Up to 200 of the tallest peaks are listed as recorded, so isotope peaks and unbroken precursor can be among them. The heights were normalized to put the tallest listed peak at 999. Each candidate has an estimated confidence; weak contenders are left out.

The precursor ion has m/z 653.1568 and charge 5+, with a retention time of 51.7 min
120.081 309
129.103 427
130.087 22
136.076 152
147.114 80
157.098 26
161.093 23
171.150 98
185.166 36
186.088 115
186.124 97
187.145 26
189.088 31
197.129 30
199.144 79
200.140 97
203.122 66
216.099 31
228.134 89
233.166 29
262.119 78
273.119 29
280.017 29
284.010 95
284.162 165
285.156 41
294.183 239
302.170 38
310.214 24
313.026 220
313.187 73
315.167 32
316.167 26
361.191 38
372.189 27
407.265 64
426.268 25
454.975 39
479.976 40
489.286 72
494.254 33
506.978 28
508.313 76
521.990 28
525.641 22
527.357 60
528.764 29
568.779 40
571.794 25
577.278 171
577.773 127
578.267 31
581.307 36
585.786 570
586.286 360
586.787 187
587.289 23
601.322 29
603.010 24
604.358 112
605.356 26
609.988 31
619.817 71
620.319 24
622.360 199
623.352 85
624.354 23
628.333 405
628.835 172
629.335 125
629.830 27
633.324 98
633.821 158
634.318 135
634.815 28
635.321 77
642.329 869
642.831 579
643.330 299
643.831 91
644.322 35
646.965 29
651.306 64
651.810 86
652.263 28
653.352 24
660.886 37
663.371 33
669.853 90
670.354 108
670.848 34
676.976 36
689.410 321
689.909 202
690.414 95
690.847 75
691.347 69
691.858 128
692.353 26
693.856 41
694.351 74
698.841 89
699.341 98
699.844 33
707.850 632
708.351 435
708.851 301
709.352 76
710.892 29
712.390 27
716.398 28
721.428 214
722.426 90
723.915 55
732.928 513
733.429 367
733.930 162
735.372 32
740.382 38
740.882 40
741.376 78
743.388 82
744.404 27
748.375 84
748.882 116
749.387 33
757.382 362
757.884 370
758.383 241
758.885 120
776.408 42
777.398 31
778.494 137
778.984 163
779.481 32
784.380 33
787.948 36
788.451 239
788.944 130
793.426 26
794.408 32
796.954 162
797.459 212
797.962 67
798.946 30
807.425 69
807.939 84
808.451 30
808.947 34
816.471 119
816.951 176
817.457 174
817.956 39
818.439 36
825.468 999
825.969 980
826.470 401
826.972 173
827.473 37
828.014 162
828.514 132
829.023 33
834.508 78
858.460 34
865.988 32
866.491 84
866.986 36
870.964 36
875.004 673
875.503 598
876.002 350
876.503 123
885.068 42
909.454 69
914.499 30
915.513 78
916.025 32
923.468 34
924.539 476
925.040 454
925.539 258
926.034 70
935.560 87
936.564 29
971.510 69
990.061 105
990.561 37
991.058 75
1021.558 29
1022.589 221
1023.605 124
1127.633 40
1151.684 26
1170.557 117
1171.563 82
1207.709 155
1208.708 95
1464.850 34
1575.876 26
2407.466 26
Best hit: KTMKTGFDFNIMVVGQSGLGKSTLVNTLFK
P(correct): 99%
Other possibilities: none
Mods: none
Molecular formula: C147H241N37O42S2
Theoretical neutral mass: 3260.7301 Da
Error: +5.4 ppm
From protein: Neuronal-specific septin-3 (SEPTIN3, Q9UH03)
Residues: 54-83
Protein's organism: Homo sapiens
Measured neutral mass: 3260.748 Da
Stretches of unproven order: K1-M3, T5-D8, G18-L19, G20-K21
Fragment assignments: 120.081 = imm. F; 129.103 = y1-H2O+; 130.087 = y1-NH3+; 147.114 = y1+; 157.098 = int. VG; 161.093 = int. ST-CO; 171.150 = int. VV-CO; 186.088 = int. GQ; 186.124 = int. GK; 189.088 = int. ST; 199.144 = int. VV; 200.140 = int. NI-CO; 216.099 = int. QS; 228.134 = int. NI; 262.119 = int. FN; 273.119 = int. GQS; 284.162 = int. STL-H2O; 285.156 = int. VGQ; 294.183 = y2+; 302.170 = int. STL; 315.167 = int. VNT; 361.191 = b3+; 372.189 = int. VGQS; 407.265 = y3+; 489.286 = b4+; 508.313 = y4+; 528.764 = b9++; 577.278 = b10-NH3++; 585.786 = b10++; 586.286 = b10++ 13C; 586.787 = b10++ 13C2; 587.289 = b10++ 13C3; 604.358 = y11++; 622.360 = y5+; 633.324 = b11-H2O++; 633.821 = b11-NH3++; 634.318 = b11-NH3++ 13C; 634.815 = b11-NH3++ 13C2; 642.329 = b11++; 642.831 = b11++ 13C; 643.330 = b11++ 13C2; 643.831 = b11++ 13C3; 689.410 = y13++; 689.909 = y13++ 13C; 690.414 = y13++ 13C2; 698.841 = b12-H2O++; 699.341 = b12-NH3++; 699.844 = b12-NH3++ 13C; 707.850 = b12++; 708.351 = b12++ 13C; 708.851 = b12++ 13C2; 709.352 = b12++ 13C3; 721.428 = y6+; 722.426 = y6+ 13C; 723.915 = y14-H2O++; 732.928 = y14++; 733.429 = y14++ 13C; 733.930 = y14++ 13C2; 748.375 = b13-H2O++; 748.882 = b13-H2O++ 13C; 749.387 = b13-H2O++ 13C2; 757.382 = b13++; 757.884 = b13++ 13C; 758.383 = b13++ 13C2; 758.885 = b13++ 13C3; 776.408 = b22+++; 777.398 = b7-NH3+; 787.948 = y15-H2O++; 788.451 = y15-NH3++; 796.954 = y15++; 797.459 = y15++ 13C; 797.962 = y15++ 13C2; 816.471 = y16-H2O++; 816.951 = y16-NH3++; 817.457 = y16-NH3++ 13C; 817.956 = y16-NH3++ 13C2; 825.468 = y16++; 825.969 = y16++ 13C; 826.470 = y16++ 13C2; 826.972 = y16++ 13C3; 834.508 = y7+; 865.988 = y17-H2O++; 866.491 = y17-NH3++; 866.986 = y17-NH3++ 13C; 875.004 = y17++; 875.503 = y17++ 13C; 876.002 = y17++ 13C2; 876.503 = y17++ 13C3; 909.454 = b8+; 924.539 = y18++; 925.040 = y18++ 13C; 925.539 = y18++ 13C2; 926.034 = y18++ 13C3; 935.560 = y8+; 936.564 = y8+ 13C; 990.061 = y19++; 990.561 = y19++ 13C; 991.058 = y19++ 13C2; 1022.589 = y9+; 1170.557 = b10+; 1171.563 = b10+ 13C; 1207.709 = y11+; 1208.708 = y11+ 13C; 1464.850 = y14+; 1575.876 = y15-NH3+

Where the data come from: Source species: Homo sapiens. Proteolytic enzyme: trypsin. Peptides were fragmented with HCD.